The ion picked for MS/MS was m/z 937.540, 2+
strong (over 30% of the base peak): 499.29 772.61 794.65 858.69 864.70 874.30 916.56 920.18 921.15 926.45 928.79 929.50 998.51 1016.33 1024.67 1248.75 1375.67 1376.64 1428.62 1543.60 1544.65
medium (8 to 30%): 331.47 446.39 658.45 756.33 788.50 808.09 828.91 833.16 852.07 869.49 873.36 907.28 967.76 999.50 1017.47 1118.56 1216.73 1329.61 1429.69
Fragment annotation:
- 446.39: y4
- 658.45: y6 +LV
- 858.69: y8 +SL
- 1118.56: y10 +LF
- 1375.67: y12 +KE
- 499.29: b4
- 756.33: b6 +KE
- 869.49: b7 +L
- 1016.33: b8 +F
- 1216.73: b10 +SL
- 1329.61: b11 +L
- 1428.62: b12 +V
- 1543.60: b13 +D
- 772.61: b13²⁺
- 828.91: b14²⁺ +L
- 864.70: b15²⁺ +A
- 998.51: b8-H2O
- 928.79: p-H2O²⁺
- 1017.47: b8 isotope
- 1376.64: y12 isotope
- 1429.69: b12 isotope
- 1544.65: b13 isotope
Peptide matches: {"NRIDKELFSLLVDLAK": "99%"}
Theoretical neutral mass: 1873.0673 Da; Explained intensity: 56%; Cleavages seen: 10 of 15; Neutral mass: 1873.065 Da; Order taken from the database: N1-D4, K5-E6, S9-L10

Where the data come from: The sample material stems from Bemisia tabaci. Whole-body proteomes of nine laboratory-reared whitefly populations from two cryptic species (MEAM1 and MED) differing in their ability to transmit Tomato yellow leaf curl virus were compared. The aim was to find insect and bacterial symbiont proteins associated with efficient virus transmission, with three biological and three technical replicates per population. Sample details: material: whole adult insects; medium: cotton seedlings. Digestion protease: trypsin. MS used: LTQ Orbitrap Velos. Fragment tolerance: 0.5 m/z.